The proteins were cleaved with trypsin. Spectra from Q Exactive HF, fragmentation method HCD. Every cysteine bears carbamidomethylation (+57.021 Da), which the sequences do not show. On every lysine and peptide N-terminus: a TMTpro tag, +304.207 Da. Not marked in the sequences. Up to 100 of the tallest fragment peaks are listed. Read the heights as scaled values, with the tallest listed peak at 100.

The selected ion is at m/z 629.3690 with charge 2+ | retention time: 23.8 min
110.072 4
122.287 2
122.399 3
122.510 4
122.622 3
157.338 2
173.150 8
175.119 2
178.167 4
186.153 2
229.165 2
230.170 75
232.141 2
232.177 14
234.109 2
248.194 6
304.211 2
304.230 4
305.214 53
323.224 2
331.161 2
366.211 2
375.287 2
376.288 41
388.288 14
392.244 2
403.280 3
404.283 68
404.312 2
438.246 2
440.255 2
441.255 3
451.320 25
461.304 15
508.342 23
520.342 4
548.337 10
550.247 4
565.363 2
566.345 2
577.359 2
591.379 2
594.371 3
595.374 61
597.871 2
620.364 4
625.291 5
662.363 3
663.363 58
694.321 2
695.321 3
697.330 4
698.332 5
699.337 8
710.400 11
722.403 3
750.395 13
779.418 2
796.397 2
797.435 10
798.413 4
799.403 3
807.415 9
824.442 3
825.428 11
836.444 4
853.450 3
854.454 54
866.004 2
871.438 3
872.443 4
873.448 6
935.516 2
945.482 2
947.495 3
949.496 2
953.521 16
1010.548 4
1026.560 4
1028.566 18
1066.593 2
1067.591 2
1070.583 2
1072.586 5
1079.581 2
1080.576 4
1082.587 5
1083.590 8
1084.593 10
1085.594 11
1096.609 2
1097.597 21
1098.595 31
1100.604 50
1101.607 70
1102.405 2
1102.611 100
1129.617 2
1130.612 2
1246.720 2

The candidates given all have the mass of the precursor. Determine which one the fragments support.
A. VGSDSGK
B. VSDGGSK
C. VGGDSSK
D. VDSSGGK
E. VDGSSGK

VGSDSGK, candidate A.

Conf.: 99%
Peak identities: 305.214 intact tag, 376.288 a1, 404.283 b1, 451.320 y1, 461.304 b2, 508.342 y2, 520.342 a3, 548.337 b3, 577.359 y3-H2O, 595.374 y3, 620.364 parent-H2O++, 663.363 b4, 710.400 y4, 722.403 a5, 750.395 b5, 779.418 y5-H2O, 797.435 y5, 807.415 b6, 836.444 y6-H2O, 854.454 y6